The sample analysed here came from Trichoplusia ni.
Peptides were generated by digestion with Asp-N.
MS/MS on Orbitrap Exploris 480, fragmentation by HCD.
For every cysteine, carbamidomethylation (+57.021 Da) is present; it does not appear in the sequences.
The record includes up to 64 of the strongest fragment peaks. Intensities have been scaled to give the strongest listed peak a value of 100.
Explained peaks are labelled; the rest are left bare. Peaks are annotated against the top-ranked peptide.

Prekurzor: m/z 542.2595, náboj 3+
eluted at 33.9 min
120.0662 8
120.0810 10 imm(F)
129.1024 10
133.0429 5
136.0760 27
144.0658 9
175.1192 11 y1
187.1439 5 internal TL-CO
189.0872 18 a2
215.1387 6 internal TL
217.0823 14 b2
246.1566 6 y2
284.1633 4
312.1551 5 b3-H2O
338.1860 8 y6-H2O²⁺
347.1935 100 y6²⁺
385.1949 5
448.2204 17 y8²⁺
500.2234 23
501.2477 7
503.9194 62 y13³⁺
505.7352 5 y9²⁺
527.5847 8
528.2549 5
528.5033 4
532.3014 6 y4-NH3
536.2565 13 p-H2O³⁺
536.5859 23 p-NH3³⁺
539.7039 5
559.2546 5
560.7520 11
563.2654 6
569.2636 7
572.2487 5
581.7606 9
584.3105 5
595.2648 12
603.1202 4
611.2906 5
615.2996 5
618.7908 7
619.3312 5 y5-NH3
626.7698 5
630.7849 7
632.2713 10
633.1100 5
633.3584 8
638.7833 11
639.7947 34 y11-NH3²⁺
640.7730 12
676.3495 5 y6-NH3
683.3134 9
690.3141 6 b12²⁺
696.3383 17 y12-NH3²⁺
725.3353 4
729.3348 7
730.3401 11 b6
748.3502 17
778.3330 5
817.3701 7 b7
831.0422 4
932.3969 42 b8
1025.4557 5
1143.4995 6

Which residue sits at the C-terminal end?
R = arginine.

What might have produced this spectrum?
#1 DTLERDSDGSFRAR | confident